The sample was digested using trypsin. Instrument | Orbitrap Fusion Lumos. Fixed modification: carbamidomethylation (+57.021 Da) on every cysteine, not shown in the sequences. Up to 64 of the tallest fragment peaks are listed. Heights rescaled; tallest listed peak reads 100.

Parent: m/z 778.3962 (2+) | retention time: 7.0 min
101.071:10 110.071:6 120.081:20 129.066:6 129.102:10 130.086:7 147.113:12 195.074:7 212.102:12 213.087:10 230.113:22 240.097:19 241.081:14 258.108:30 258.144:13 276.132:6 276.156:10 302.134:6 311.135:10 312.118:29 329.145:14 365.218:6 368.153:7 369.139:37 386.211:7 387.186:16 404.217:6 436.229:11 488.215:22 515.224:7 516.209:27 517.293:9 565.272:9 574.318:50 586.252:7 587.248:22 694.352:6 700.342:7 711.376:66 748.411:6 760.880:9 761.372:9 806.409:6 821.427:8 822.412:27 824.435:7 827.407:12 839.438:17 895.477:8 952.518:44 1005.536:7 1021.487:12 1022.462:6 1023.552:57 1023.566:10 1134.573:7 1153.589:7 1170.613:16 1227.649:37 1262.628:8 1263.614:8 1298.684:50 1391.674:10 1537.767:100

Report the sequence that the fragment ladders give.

For precursor m/z 778.3962 and charge 2+: neutral mass 1554.778 Da.

y ions in order from the C-terminus, measured from water plus a proton (19.018):
y1 147.113: +128.095 = K
y2 276.156: +129.043 = E
y3 404.217: +128.061 = Q
y4 517.293: +113.076 = L/I
y5 574.318: +57.025 = G
y6 711.376: +137.058 = H
y7 839.438: +128.062 = Q
y8 952.518: +113.080 = L/I
y9 1023.552: +71.034 = A
y10 1170.613: +147.061 = F
y11 1227.649: +57.036 = G
y12 1298.684: +71.035 = A
From the last y ion to the whole peptide (MH+): 257.10 = tentatively A + W, or C(+57.02) + P, or E + Q, order unknown

Reading the b ions from the N-terminus, with a proton (1.007) as the start:
b2 258.108: +257.101 = tentatively A + W, or C(+57.02) + P, or E + Q, order unknown
b3 329.145: +71.037 = A

That gives [257.101]AGFALQHGLQEK; these steps do not settle the rest. L stands for leucine or isoleucine, which have the same mass.

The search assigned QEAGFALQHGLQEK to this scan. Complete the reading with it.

257.101 = QE (calculated 257.101)
Calculated mass 1554.779 Da; observed 1554.778 Da.

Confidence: confident, 99%
Annotation: y1 (147.113); y2 (276.156); y3 (404.217); y4 (517.293); y5 (574.318); y6 (711.376); y7 (839.438); y8 (952.518); y9 (1023.552); y10 (1170.613); y11 (1227.649); y12 (1298.684); b2 (258.108); b3 (329.145); y1-H2O (129.102); y1-NH3 (130.086); y2-H2O (258.144); y3-NH3 (387.186); y6-NH3 (694.352); y7-H2O (821.427); y7-NH3 (822.412); y9-H2O (1005.536); y10-NH3 (1153.589); b2-H2O (240.097); b2-NH3 (241.081); b3-H2O (311.135); b3-NH3 (312.118); b4-H2O (368.153); b4-NH3 (369.139); b5-H2O (515.224); b5-NH3 (516.209); b6-NH3 (587.248); b8-H2O (827.407); b10-H2O (1021.487); b10-NH3 (1022.462); b11-H2O (1134.573); b12-H2O (1262.628); b12-NH3 (1263.614); b13-H2O (1391.674); a1 (101.071); a2 (230.113); internal AG (129.066); internal AGF (276.132); internal LQHG (436.229); imm(H) (110.071); imm(F) (120.081)